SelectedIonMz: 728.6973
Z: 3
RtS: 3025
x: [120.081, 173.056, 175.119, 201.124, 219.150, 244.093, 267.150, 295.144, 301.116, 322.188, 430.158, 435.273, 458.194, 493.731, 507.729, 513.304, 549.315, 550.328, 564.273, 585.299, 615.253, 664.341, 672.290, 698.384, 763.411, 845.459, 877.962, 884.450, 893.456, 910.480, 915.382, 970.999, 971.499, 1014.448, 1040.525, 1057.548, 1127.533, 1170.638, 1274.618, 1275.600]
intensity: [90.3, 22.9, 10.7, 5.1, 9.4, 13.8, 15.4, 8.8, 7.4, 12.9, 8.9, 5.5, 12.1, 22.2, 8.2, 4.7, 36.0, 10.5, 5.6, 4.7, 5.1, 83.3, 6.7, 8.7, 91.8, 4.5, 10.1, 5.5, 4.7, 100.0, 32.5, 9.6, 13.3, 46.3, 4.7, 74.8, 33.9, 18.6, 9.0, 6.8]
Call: DGAGEGQGKDVLFFVDNIFR
Estimated confidence: near certain, 99%
Other possibilities: none in contention
Molecular formula: C98H146N26O31; Theoretical neutral mass: 2183.0647 Da; Precursor mass error: +2.4 ppm; Bonds covered: 14 of 19; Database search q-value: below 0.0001; Protein's organism: Cellulophaga lytica; Neutral mass: 2183.070 Da; Residues whose order the peaks leave open: D1-G2, G6-D10
Fragment assignments: 120.081: imm. F; 173.056: b2; 175.119: y1; 244.093: b3; 267.150: internal-FF-CO; 295.144: internal-FF; 301.116: b4; 322.188: y2; 430.158: b5; 435.273: y3; 458.194: b10++; 507.729: b11++; 549.315: y4; 564.273: b12++; 664.341: y5; 763.411: y6; 877.962: y15++; 893.456: y7-NH3; 910.480: y7; 915.382: b10; 970.999: y17++; 971.499: y17++ isotope; 1014.448: b11; 1040.525: y8-NH3; 1057.548: y8; 1127.533: b12; 1170.638: y9

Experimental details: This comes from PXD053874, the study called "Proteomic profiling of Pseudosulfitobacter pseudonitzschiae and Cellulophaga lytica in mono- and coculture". The study's record names Cellulophaga lytica and Pseudosulfitobacter pseudonitzschiae. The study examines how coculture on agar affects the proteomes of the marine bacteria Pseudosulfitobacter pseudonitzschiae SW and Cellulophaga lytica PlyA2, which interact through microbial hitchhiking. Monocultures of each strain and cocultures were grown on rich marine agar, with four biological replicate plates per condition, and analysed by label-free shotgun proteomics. Sample details: material: cells from agar colonies; medium: RMAR agar (1.2% agar). Enzymatic digestion was performed using trypsin. Note that the data were acquired on Orbitrap Exploris 480 with HCD fragmentation.